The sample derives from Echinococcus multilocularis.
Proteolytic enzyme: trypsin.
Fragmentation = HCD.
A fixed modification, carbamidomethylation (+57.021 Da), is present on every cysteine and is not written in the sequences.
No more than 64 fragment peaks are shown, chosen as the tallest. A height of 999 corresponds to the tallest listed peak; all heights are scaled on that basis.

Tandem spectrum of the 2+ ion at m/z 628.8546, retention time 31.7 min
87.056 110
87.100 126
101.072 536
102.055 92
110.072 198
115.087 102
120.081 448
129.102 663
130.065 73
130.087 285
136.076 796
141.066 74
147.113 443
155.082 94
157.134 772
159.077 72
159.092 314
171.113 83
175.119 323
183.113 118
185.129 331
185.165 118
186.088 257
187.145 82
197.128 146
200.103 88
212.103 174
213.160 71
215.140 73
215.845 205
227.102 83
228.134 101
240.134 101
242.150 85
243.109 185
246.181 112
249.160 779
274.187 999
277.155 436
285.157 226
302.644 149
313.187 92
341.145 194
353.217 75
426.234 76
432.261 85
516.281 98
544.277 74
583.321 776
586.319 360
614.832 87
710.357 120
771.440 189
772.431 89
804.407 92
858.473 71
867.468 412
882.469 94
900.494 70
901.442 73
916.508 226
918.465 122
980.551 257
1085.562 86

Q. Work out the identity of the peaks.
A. 175.119 is y1 +R; 274.187 is y2 +V; 583.321 is y5 +PPD; 867.468 is y8 +GNL; 980.551 is y9 +I; 277.155 is b2 +IY; 771.440 is b7; 544.277 is b5-NH3; 249.160 is a2; 285.157 is IGN internal; 87.056 is Imm-N; 136.076 is Imm-Y

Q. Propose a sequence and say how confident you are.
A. IYIGNLPPDVR (prob. 99%)